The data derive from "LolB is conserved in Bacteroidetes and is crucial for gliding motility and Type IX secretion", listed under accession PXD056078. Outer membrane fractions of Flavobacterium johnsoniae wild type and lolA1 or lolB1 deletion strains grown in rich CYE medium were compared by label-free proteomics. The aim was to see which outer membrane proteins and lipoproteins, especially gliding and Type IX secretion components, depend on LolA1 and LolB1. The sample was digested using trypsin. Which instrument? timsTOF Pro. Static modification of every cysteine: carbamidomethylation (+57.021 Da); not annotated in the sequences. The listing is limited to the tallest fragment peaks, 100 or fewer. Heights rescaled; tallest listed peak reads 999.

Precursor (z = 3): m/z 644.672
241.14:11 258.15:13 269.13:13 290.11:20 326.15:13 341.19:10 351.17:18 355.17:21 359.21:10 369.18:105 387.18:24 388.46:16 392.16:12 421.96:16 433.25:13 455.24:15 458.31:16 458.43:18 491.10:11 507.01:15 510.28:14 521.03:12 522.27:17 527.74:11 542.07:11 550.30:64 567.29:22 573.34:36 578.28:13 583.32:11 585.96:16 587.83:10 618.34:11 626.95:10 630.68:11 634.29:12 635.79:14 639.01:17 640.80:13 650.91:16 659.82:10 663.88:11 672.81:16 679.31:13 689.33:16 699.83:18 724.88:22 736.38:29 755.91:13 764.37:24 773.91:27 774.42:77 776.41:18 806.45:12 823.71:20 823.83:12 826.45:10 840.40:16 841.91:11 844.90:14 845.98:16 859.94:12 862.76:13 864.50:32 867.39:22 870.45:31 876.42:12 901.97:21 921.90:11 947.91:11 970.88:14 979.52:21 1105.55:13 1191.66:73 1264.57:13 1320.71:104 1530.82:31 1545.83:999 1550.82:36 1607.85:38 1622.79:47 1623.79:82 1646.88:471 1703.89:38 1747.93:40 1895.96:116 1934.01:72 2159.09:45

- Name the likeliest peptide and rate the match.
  {"EGVTPQEVIDKYDGIIR": "confident"}

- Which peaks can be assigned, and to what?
    458.31 y4
  573.34 y5
  864.50 y7
  979.52 y8
  1191.66 y10
  1320.71 y11
  724.88 y12(2+)
  1545.83 y13
  1646.88 y14
  901.97 y16(2+)
  840.40 b8
  587.83 y10-NH3(2+)
  369.18 b4-H2O
  870.45 b16-H2O(2+)
  258.15 a3